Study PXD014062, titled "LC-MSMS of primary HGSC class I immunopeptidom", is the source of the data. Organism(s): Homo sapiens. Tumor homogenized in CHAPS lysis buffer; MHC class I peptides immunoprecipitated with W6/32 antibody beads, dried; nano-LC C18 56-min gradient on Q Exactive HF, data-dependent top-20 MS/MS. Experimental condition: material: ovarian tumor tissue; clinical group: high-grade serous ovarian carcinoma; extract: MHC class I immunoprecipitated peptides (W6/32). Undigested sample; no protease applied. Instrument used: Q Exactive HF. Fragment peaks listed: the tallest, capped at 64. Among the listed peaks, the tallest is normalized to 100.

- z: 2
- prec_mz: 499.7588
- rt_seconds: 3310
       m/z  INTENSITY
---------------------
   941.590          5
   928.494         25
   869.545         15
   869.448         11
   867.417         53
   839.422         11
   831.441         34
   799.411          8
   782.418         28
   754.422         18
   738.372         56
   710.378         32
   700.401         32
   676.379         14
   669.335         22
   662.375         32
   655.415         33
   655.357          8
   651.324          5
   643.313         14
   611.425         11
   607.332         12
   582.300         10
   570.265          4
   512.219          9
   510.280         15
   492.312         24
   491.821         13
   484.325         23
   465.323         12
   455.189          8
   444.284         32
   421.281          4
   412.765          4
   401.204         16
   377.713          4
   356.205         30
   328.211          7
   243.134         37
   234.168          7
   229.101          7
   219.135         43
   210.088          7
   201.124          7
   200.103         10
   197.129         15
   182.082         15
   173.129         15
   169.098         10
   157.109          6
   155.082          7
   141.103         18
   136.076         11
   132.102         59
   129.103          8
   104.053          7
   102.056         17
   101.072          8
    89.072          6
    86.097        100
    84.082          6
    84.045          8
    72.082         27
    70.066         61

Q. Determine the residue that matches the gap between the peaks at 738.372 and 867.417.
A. A gap of 129.045 fits glutamate (E), residue mass 129.043.

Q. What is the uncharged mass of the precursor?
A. The value is 997.503 Da, the product of (m/z − 1.00728) and 2.

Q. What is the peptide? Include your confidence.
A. AQRPGPMEL
Estimated confidence: 99%

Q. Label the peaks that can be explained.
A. 132.102 -> y1, 643.313 -> y6, 799.411 -> y7, 200.103 -> b2, 356.205 -> b3, 510.280 -> b5, 607.332 -> b6, 738.372 -> b7, 867.417 -> b8, 243.134 -> y2-H2O, 328.211 -> a3, 710.378 -> a7, 839.422 -> a8, 512.219 -> internal PGPME, 70.066 -> immonium P, 84.045 -> immonium E-H2O, 86.097 -> immonium L/I, 101.072 -> immonium Q, 102.056 -> immonium E, 104.053 -> immonium M